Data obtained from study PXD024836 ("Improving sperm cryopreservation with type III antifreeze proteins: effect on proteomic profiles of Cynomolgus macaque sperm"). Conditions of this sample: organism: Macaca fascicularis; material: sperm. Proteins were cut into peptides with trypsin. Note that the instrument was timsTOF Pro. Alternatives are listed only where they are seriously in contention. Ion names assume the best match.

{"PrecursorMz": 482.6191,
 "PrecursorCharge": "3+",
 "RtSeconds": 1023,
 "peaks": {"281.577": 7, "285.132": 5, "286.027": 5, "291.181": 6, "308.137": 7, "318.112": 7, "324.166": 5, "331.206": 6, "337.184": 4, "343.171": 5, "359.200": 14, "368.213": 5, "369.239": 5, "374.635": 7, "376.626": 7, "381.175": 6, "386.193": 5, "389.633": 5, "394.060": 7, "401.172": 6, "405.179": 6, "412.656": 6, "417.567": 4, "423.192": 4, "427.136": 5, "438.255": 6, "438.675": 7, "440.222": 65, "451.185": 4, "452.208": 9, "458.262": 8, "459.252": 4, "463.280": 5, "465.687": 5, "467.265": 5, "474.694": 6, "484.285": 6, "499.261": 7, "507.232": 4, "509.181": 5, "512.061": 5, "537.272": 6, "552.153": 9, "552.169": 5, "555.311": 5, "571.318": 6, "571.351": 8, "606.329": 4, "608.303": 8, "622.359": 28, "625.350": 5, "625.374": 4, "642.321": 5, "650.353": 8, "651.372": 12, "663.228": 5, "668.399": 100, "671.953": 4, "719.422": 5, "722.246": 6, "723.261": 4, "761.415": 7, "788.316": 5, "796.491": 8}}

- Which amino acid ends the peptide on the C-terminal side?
  R = arginine.

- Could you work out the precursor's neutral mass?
  1444.835 Da, i.e. (m/z − 1.00728) × 3.

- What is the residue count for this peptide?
  The peptide is 13 residues long.

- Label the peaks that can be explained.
  359.20 → y3
458.26 → y4
571.35 → y5
668.40 → y6
796.49 → y7
440.22 → b4
537.27 → b5
650.35 → b6
438.26 → b8++
651.37 → y6-NH3
423.19 → b4-NH3
761.42 → b7-NH3
622.36 → a6
381.18 → int. PADP

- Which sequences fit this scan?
  RPADPLKPLVPSR (prob. 0.99)

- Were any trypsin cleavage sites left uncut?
  No missed sites.